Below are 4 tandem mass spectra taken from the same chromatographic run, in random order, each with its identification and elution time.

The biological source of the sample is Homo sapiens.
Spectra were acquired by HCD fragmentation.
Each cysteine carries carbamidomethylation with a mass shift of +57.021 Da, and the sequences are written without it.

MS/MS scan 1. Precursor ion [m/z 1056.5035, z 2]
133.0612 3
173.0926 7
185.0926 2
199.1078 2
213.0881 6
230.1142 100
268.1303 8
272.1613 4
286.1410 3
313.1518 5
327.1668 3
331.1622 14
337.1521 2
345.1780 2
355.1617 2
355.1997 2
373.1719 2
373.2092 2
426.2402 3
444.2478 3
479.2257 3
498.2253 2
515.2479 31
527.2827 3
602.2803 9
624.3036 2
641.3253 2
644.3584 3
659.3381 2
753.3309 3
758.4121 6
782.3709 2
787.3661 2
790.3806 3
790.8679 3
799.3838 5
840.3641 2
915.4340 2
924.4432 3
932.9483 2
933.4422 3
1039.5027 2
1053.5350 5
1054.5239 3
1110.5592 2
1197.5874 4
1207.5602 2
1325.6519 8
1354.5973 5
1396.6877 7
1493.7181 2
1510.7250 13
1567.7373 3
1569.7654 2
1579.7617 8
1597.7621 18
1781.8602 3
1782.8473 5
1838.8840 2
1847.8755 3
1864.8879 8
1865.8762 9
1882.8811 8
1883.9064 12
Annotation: y_1 133.0612, b_2 173.0926, int. SP 185.0926, int. TP 199.1078, y_2-NH3 213.0881, y_2 230.1142, int. PST-H2O 268.1303, b_3 272.1613, int. PST 286.1410, y_3-H2O 313.1518, y_3 331.1622, b_4-H2O 355.1997, int. SPST 373.1719, b_4 373.2092, b_5-H2O 426.2402, b_5 444.2478, y_5-NH3 498.2253, y_5 515.2479, b_6-H2O 527.2827, y_6 602.2803, b_7-H2O 641.3253, b_7 659.3381, b_8 758.4121, y_8 787.3661, b_17-H2O²⁺ 790.3806, b_17-NH3²⁺ 790.8679, b_17²⁺ 799.3838, b_20-H2O²⁺ 932.9483, b_20-NH3²⁺ 933.4422, b_11 1053.5350, b_12 1110.5592, b_13 1197.5874, b_14 1325.6519, y_14 1354.5973, b_15 1396.6877, b_16 1510.7250, a_17 1569.7654, b_17-H2O 1579.7617, b_17 1597.7621, b_19 1781.8602, b_20-H2O 1864.8879, b_20-NH3 1865.8762, b_20 1882.8811
Possible identities:
* TAVTATNVSAHGSQANSPSTPN: almost certain, 99%
Elution time: 29.2 minutes

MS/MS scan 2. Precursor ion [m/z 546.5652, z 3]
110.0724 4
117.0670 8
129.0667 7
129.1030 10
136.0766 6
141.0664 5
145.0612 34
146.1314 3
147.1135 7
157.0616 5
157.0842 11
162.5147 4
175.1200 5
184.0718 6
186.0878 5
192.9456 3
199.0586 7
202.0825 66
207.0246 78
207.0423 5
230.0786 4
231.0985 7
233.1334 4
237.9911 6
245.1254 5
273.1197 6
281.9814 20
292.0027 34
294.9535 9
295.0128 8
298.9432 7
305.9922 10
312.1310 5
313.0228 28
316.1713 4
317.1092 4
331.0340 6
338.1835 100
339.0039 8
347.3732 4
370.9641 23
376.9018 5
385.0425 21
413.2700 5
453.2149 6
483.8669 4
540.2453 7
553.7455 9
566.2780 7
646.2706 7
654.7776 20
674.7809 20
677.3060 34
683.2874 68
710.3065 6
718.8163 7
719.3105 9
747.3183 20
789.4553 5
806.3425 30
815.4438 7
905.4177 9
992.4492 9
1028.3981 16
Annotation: Imm-H 110.0724, a_2 117.0670, int. GA 129.0667, Imm-Y 136.0766, b_2 145.0612, y_1 175.1200, b_3-H2O 184.0718, int. GGA 186.0878, b_3 202.0825, int. DN 230.0786, a_4 245.1254, b_4 273.1197, b_5-H2O 312.1310, int. SDN 317.1092, y_2 338.1835, y_3 453.2149, y_4 540.2453, y_9²⁺ 553.7455, y_11-NH3²⁺ 646.2706, y_11²⁺ 654.7776, y_12-NH3²⁺ 674.7809, y_5 677.3060, y_12²⁺ 683.2874, y_13²⁺ 718.8163, y_14²⁺ 747.3183, y_6 806.3425, y_7 905.4177, y_8 992.4492
Possible identities:
* SGGAGSDNSVEHSDYR: almost certain, 99%
Elution time: 24.9 minutes

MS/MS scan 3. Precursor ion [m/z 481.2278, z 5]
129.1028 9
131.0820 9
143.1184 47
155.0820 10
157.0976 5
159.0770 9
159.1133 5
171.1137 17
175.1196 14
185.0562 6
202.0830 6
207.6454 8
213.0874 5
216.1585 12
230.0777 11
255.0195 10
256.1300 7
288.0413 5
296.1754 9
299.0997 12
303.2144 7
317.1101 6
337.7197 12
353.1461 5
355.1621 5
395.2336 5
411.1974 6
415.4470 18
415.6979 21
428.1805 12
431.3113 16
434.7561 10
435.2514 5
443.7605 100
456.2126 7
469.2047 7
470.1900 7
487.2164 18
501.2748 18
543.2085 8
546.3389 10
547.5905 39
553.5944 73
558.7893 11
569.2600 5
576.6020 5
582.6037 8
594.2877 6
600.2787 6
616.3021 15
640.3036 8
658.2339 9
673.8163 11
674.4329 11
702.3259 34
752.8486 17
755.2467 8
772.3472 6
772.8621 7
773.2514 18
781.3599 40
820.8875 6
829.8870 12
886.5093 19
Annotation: int. AS-CO 131.0820, a_2 143.1184, int. PG 155.0820, int. AS 159.0770, b_2 171.1137, y_1 175.1196, int. NS 202.0830, y_3-NH3²⁺ 207.6454, int. DP 213.0874, y_3²⁺ 216.1585, int. DN 230.0777, int. ASP 256.1300, y_7³⁺ 296.1754, int. DNS-H2O 299.0997, y_2 303.2144, int. DNS 317.1101, y_5²⁺ 337.7197, y_6²⁺ 395.2336, int. PGTGD 428.1805, y_3 431.3113, y_7-H2O²⁺ 434.7561, y_7-NH3²⁺ 435.2514, y_7²⁺ 443.7605, int. DPDK 456.2126, b_5-H2O 469.2047, b_5-NH3 470.1900, b_5 487.2164, y_8²⁺ 501.2748, int. PGTGDD 543.2085, y_4 546.3389, y_15³⁺ 553.5944, y_9²⁺ 558.7893, b_6-NH3 569.2600, y_16³⁺ 582.6037, y_10²⁺ 616.3021, y_11²⁺ 673.8163, y_5 674.4329, y_12²⁺ 702.3259, y_13²⁺ 752.8486, y_14-H2O²⁺ 772.3472, y_14²⁺ 781.3599, y_15-H2O²⁺ 820.8875, y_15²⁺ 829.8870, y_7 886.5093
Possible identities:
* GLDNSVASPGTGDDDDPDKDKKR: almost certain, 99%
Elution time: 27.6 minutes

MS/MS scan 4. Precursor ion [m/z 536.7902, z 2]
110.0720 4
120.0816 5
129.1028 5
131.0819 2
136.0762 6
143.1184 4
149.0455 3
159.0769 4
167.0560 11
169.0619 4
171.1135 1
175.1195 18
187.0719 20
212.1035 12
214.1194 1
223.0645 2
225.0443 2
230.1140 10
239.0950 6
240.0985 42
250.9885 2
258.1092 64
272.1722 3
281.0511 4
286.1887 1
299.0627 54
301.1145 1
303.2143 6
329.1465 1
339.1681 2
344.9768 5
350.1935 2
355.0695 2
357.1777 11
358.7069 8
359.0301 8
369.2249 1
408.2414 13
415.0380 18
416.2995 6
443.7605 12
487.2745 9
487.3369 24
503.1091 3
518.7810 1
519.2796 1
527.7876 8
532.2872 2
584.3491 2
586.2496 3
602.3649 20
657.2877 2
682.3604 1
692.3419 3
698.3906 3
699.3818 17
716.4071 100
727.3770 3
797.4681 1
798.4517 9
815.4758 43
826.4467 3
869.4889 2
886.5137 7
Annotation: int. AV-CO 143.1184, a_2 159.0769, b_2-H2O 169.0619, int. AV 171.1135, y_1 175.1195, b_2 187.0719, int. VN 214.1194, a_3 230.1140, b_3-H2O 240.0985, b_3 258.1092, y_2-NH3 286.1887, int. NDA 301.1145, y_2 303.2143, int. VND 329.1465, b_4-H2O 339.1681, y_6-NH3²⁺ 350.1935, b_4 357.1777, y_6²⁺ 358.7069, y_7²⁺ 408.2414, y_3 416.2995, y_8²⁺ 443.7605, y_9²⁺ 487.2745, y_4 487.3369, precursor-H2O²⁺ 527.7876, y_5-H2O 584.3491, b_6 586.2496, y_5 602.3649, b_7 657.2877, y_6-H2O 698.3906, y_6-NH3 699.3818, y_6 716.4071, y_7-H2O 797.4681, y_7-NH3 798.4517, y_7 815.4758, y_8-NH3 869.4889, y_8 886.5137
Possible identities:
* (ac)-GSAVNDALKR: almost certain, 99%
Elution time: 34.7 minutes